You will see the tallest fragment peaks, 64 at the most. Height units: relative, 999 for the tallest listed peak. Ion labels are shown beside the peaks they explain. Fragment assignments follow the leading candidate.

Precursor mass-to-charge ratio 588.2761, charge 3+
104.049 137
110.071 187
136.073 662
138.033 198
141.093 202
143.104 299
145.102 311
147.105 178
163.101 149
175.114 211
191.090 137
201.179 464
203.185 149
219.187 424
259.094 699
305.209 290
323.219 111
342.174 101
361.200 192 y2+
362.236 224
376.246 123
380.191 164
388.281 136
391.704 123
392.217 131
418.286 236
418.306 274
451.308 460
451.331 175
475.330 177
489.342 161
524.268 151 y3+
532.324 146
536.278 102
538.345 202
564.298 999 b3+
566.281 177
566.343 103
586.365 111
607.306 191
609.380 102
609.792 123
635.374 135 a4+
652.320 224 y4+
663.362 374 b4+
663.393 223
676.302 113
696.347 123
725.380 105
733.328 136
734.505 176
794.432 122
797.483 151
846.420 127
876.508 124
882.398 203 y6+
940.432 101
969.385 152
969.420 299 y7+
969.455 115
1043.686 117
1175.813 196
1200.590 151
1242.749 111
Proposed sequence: (+304.21)-SGDVMSDDQYWR [very high]
PTMs: an iTRAQ 8-plex tag on the N-terminus; Chemical formula: C68[13C]7H111N20[15N]O26S; Calculated monoisotopic mass: 1761.7935 Da; Share of listed intensity explained: 19%; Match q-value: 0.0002; Order not shown by the fragments: S1-D3, W11-R12

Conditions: Sample origin: Arachis hypogaea. The digestion used trypsin. Acquired on TripleTOF 5600.